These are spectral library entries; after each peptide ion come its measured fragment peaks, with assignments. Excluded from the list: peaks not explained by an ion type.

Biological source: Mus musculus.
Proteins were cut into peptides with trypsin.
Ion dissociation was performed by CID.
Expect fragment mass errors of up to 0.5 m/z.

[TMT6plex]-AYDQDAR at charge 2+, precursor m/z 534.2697
175.2	2	y1+
229.2	3	y2-NH3+
246.3	56	y2+
464.2	1	b2+
489.3	16	y4+
490.2	2	y4+ iso1
525.5	6	precursor-H2O++
579.2	23	b3+
580.2	2	b3+ iso1
822.4	100	b5+
893.3	3	b6+
Conf.: very strong